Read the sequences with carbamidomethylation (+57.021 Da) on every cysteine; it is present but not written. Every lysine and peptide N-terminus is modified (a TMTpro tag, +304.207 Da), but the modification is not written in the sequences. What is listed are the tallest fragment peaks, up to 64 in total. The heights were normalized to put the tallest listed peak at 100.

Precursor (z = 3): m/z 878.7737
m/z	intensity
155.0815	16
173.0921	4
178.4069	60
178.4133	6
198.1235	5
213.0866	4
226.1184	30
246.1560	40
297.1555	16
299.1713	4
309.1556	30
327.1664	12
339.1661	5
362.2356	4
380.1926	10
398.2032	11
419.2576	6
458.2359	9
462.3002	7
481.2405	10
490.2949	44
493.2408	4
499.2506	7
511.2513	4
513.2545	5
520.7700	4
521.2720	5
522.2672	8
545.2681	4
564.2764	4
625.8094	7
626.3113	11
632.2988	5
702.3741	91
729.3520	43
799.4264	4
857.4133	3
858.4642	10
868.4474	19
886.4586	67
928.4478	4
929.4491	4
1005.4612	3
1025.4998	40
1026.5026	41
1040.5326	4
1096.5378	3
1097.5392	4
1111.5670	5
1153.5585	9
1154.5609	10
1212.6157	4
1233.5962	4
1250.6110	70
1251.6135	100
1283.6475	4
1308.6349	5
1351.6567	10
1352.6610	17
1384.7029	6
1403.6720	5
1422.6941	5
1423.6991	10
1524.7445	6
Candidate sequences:
  GGAPDPSPGATATPGAPAQPSSPDAR (prob. 99%)
Share of listed intensity explained: 82%
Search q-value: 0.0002
Protein match: Zinc finger and BTB domain-containing protein 7A (ZBTB7A, O95365)
Protein positions: 505-530
Order taken from the database: P4-D5, P8-G9, P23-D24, A25-R26
Fragment assignments:
155.0815: internal-PG
173.0921: internal-AT
198.1235: internal-QP-CO
213.0866: internal-PD
226.1184: internal-QP
246.1560: y2
297.1555: internal-PAQ
327.1664: internal-PGAT
339.1661: internal-PSPG
362.2356: b1
398.2032: internal-PGATA
419.2576: b2
458.2359: y4
462.3002: a3
481.2405: internal-PAQPS
490.2949: b3
499.2506: internal-PGATAT
511.2513: internal-PSPGAT
513.2545: y10(2+)
522.2672: internal-PGAPAQ
545.2681: y5
625.8094: y13(2+)
632.2988: y6
702.3741: b5
729.3520: y7
799.4264: b6
857.4133: y8
858.4642: a7
868.4474: b7-H2O
886.4586: b7
928.4478: y9
929.4491: y9 13C
1025.4998: y10
1026.5026: y10 13C
1040.5326: b9
1096.5378: y11
1097.5392: y11 13C
1111.5670: b10
1153.5585: y12
1154.5609: y12 13C
1212.6157: b11
1233.5962: y13-NH3
1250.6110: y13
1251.6135: y13 13C
1283.6475: b12
1351.6567: y14
1384.7029: b13
1422.6941: y15

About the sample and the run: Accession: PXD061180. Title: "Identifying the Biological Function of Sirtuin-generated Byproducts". The sample was obtained from Homo sapiens. Enzyme: trypsin. Mass spectrometer Orbitrap Fusion Lumos, fragmentation HCD.